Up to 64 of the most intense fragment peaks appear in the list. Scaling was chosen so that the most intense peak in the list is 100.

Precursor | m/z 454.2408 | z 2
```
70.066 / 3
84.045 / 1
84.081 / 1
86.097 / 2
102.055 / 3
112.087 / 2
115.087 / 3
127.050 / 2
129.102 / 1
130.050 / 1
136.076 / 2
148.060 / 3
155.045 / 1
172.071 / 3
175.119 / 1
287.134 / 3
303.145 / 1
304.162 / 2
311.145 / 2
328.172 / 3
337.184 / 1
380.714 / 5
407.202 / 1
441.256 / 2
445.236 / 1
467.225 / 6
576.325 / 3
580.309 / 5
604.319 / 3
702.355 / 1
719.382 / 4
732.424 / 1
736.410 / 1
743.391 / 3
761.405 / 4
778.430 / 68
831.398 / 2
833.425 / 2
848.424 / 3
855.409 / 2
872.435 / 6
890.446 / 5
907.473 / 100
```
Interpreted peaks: {"148.06": "y1 +E", "304.16": "y2 +R", "467.23": "y3 +Y", "580.31": "y4 +L", "736.41": "y5 +R", "172.07": "b2 +GN", "328.17": "b3 +R", "441.26": "b4 +L", "604.32": "b5 +Y", "380.71": "b6^2 +R", "130.05": "y1-H2O", "287.13": "y2-NH3", "719.38": "y5-NH3", "833.43": "y6-NH3", "155.05": "b2-NH3", "311.15": "b3-NH3", "743.39": "b6-NH3", "576.33": "a5", "445.24": "p-H2O^2", "907.47": "p", "84.05": "imm E-H2O", "86.10": "imm L/I", "102.06": "imm E", "112.09": "imm R-NH3", "136.08": "imm Y"}
Possible peptides: {"GNRLYRE": "99%"}
Mods: none
Molecular formula: C38H62N14O12
Error: -0.1 ppm
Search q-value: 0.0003
Observed mass: 906.467 Da

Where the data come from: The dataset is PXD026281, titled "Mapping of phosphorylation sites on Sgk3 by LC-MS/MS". Source organism: Homo sapiens. The study maps phosphorylation sites on recombinant human Sgk3 kinase purified from two expression hosts, insect Sf9 cells and human HEK 293T cells, to check stimulation loop, turn motif and hydrophobic motif phosphorylation. Each purified protein was digested with GluC and analysed by LC-MS/MS. Conditions of this sample: strain: HEK 293T cells (expression host); material: purified recombinant Sgk3 protein; extract: GluC digest. Protein digestion was performed with Glu-C. Instrument | Q Exactive. Peaks come from MaxQuant's processed lists, in which most multiply charged fragments are given as 1+.